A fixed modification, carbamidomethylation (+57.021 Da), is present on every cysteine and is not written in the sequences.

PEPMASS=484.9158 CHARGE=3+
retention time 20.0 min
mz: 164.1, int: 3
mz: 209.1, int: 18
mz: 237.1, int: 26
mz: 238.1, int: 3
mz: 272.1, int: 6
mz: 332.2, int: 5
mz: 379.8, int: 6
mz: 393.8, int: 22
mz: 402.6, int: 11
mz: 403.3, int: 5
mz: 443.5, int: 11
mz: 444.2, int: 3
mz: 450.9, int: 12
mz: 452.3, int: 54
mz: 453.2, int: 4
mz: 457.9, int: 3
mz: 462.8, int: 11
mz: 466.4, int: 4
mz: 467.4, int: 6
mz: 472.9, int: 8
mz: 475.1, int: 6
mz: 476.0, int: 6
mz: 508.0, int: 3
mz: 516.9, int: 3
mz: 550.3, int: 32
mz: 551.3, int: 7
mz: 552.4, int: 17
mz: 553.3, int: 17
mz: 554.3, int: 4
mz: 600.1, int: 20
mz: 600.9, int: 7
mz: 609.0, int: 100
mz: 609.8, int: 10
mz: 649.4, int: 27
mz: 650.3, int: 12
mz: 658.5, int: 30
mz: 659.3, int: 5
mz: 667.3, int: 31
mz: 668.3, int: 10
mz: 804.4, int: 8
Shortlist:
1. HVIAEVHNTYGGR [99%]
Modifications: none
Chemical formula: C63H97N21O19
Calculated mass: 1451.7270 Da
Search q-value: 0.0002
Order taken from the database: T9-R13
Labelled peaks: a2 = 209.1; b2 = 237.1; y3-NH3 = 272.1; b3-H2O = 332.2; b7(2+) or y7-H2O(2+) = 393.8; y7(2+) = 402.6; b8(2+) = 450.9; y4 or y8(2+) = 452.3; y9(2+) = 516.9; b5 = 550.3; b5 isotope = 551.3; y10(2+) = 552.4; y5 = 553.3; y5 isotope = 554.3; y11(2+) = 609.0; b6 or y12-H2O(2+) = 649.4; y12(2+) = 658.5; y6 = 667.3; y6 isotope = 668.3; y7 = 804.4

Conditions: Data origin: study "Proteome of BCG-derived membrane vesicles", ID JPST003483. The sample was taken from Mycobacterium tuberculosis variant bovis BCG. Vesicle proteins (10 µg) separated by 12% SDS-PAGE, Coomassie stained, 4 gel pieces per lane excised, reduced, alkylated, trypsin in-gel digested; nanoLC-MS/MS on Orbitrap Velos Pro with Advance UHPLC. Experimental condition: strain: BCG; material: membrane vesicles; extract: SDS-PAGE in-gel tryptic digest. Enzymatic digestion was performed using trypsin. The data come from LTQ Orbitrap Velos Pro. Low-resolution MS/MS; allow 0.5 m/z on fragment masses.